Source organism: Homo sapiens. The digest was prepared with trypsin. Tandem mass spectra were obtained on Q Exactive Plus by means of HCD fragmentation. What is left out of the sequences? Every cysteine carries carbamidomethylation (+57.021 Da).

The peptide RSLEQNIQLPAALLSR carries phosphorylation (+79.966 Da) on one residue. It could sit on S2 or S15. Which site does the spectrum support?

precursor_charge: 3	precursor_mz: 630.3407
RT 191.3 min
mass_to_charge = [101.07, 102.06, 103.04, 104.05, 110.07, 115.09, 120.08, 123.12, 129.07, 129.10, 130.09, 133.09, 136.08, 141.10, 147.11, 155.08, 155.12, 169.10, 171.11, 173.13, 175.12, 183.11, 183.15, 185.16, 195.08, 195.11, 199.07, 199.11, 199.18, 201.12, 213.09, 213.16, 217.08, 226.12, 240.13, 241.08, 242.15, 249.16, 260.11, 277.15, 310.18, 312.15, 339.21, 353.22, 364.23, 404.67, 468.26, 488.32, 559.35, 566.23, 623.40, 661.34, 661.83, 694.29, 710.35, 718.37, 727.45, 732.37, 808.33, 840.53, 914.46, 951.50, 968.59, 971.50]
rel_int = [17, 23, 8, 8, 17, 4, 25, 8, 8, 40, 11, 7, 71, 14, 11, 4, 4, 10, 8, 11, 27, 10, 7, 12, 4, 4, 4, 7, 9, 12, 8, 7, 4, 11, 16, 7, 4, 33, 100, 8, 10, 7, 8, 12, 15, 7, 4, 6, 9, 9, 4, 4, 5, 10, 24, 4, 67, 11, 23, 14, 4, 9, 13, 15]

RS(ph)LEQNIQLPAALLSR, modified at S2. The ions y(7)²⁺ at 364.23, y(7) at 727.45 and b(6) at 808.33 fit S2 and not S15.

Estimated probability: 99%
Marked peaks:
101.07 imm(Q)
102.06 imm(E)
175.12 y(1)
240.13 internal PAA
339.21 b(3)-H3PO4
353.22 internal LPAA
364.23 y(7)²⁺
404.67 b(6)²⁺
468.26 b(4)-H3PO4
488.32 y(4)
559.35 y(5)
566.23 b(4)
694.29 b(5)
727.45 y(7)
808.33 b(6)
840.53 y(8)
951.50 b(8)-H3PO4
968.59 y(9)